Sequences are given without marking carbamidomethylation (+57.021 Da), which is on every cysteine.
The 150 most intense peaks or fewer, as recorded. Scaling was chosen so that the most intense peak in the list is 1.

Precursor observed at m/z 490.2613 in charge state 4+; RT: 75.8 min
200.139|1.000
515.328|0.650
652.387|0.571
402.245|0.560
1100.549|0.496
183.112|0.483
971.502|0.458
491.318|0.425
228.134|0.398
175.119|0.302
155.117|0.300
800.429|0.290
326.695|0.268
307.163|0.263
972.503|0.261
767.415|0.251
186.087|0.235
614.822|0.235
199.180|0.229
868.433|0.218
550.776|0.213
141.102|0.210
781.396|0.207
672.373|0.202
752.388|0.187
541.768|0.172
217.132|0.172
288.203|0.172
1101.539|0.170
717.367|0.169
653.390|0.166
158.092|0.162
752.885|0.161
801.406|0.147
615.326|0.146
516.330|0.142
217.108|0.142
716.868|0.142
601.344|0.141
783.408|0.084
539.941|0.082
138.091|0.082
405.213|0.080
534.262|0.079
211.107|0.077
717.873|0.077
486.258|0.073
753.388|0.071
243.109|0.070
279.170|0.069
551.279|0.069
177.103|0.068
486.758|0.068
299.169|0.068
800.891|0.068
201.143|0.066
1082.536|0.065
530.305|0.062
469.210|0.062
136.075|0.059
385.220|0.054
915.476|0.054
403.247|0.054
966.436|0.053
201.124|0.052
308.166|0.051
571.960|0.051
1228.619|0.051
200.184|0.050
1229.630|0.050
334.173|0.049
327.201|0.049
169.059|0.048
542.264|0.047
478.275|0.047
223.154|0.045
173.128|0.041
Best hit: NLLNAGFKEGFDHINLR (0.99)
PTMs: none; Formula: C88H136N26O25; Precursor error: -0.5 ppm; Intensity explained: 64%; Bond coverage: 13 of 16; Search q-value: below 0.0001; Precursor neutral mass: 1957.016 Da; Stretches of unproven order: N1-L2, G6-F7, G10-F11
Peak assignments: 200.139 a2; 515.328 y4; 652.387 y5; 402.245 y3; 1100.549 y9; 971.502 y8; 228.134 b2; 175.119 y1; 326.695 y5^2; 972.503 y8 M+1; 767.415 y6; 186.087 internal-NA; 614.822 y10^2; 550.776 y9^2; 752.388 y13^2; 541.768 y9-H2O^2; 288.203 y2; 717.367 y12^2 M+1; 653.390 y5 M+1; 158.092 y1-NH3; 752.885 y13^2 M+1; 615.326 y10^2 M+1; 516.330 y4 M+1; 716.868 y12^2; 539.941 y14^3; 405.213 internal-FKE; 211.107 b2-NH3; 717.873 y12^2 M+2; 486.258 y8^2; 753.388 y13^2 M+2; 243.109 internal-NAG; 551.279 y9^2 M+1; 486.758 y8^2 M+1; 299.169 internal-LNA; 800.891 y14-NH3^2; 201.143 a2 M+1; 1082.536 y9-H2O; 385.220 y3-NH3; 403.247 y3 M+1; 478.275 internal-HINL

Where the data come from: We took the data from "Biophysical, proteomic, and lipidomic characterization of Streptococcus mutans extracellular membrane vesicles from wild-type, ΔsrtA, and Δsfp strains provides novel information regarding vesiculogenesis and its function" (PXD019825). Material from Streptococcus mutans serotype C was analysed. Cleaved with trypsin. Measured on Q Exactive HF.